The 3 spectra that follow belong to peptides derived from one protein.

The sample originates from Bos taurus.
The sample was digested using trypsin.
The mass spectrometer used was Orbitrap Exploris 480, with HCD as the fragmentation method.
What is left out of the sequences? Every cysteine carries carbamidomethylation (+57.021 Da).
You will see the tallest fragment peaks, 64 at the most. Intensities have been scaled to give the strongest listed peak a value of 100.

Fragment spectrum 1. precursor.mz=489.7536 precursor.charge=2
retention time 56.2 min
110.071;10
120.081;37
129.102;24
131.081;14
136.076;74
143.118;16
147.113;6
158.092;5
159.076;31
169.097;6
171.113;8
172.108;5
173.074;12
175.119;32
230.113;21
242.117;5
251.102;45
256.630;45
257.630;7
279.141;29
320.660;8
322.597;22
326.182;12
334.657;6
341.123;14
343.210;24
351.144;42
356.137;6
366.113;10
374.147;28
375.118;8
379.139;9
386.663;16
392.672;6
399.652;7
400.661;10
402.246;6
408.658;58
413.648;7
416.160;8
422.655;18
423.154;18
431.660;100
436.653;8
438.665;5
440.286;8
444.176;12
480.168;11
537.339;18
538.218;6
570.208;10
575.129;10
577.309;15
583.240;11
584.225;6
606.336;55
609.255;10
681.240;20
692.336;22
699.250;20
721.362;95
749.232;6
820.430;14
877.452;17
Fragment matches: {"y1": 175.119, "y3": 402.246, "y5": 606.336, "y6": 721.362, "y7": 820.430, "y8": 877.452, "b2": 159.076, "y1-NH3": 158.092, "a2": 131.081, "imm. F": 120.081}
Ranked matches: {"TGVDGFQVR": "almost certain, 99%"}

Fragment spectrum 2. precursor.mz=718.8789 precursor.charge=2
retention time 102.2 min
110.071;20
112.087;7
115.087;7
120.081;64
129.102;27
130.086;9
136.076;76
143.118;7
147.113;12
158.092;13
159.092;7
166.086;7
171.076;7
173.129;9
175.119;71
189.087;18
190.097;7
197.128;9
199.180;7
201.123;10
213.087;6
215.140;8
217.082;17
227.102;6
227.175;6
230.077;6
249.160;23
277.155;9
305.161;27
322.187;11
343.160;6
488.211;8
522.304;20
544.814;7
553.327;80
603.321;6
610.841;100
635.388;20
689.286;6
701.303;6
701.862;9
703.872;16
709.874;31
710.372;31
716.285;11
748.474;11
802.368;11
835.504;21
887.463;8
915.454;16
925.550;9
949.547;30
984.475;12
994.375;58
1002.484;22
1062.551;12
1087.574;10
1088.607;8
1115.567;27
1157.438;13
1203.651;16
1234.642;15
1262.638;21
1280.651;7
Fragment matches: {"y1": 175.119, "y2": 322.187, "y4": 522.304, "y5": 635.388, "y6": 748.474, "y7": 835.504, "y8": 949.547, "y9^2": 553.327, "y10^2": 610.841, "b2": 217.082, "b4": 488.211, "b6": 689.286, "b7": 802.368, "b8": 915.454, "b9": 1002.484, "b10": 1115.567, "b11": 1262.638, "y1-NH3": 158.092, "y2-NH3": 305.161, "y9-NH3^2": 544.814, "y10-NH3": 1203.651, "b9-H2O": 984.475, "a2": 189.087, "a8": 887.463, "a10": 1087.574, "a11": 1234.642, "precursor-H2O^2": 709.874, "precursor-NH3^2": 710.372, "int SL-CO": 173.129, "int LL-CO": 199.180, "int SL": 201.123, "int LL": 227.175, "imm. R-NH3": 112.087, "imm. F": 120.081}
Ranked matches: {"SEDRNSLLSLFR": "almost certain, 99%"}

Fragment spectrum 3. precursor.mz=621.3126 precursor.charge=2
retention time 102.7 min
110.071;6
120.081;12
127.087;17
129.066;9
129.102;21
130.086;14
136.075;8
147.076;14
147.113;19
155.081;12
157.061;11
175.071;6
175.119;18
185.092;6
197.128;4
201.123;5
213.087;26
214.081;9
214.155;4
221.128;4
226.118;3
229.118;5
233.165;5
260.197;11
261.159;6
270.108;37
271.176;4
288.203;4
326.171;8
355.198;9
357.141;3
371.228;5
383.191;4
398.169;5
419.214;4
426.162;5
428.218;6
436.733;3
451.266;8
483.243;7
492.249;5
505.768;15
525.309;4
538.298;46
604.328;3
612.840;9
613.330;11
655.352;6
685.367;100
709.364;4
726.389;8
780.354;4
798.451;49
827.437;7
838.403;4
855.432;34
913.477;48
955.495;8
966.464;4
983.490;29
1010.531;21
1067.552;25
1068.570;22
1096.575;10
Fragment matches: {"y1": 175.119, "y2": 288.203, "y3": 451.266, "y4": 538.298, "y5": 685.367, "y6": 798.451, "y7": 913.477, "y8": 1010.531, "y8^2": 505.768, "y9": 1067.552, "b2": 175.071, "y2-NH3": 271.176, "b2-H2O": 157.061, "b3-H2O": 214.081, "b5-H2O": 426.162, "a2": 147.076, "int GP-CO": 127.087, "int GP": 155.081, "int PD-CO": 185.092, "int DL-CO": 201.123, "int PD": 213.087, "int DL": 229.118, "int LF-CO": 233.165, "int LF": 261.159, "int GPD": 270.108, "int PDL": 326.171, "int SGPD": 357.141, "int GPDL": 383.191, "int FSY": 398.169, "imm. F": 120.081, "imm. Y": 136.075}
Ranked matches: {"SSGPDLFSYIR": "almost certain, 99%"}

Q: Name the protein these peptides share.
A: SLC3A2 protein (SLC3A2, Q08DL0).

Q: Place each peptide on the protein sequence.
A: TGVDGFQVR (282-290), SEDRNSLLSLFR (455-466), SSGPDLFSYIR (487-497).

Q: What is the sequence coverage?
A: Covered: 32 of 572 residues = 6%.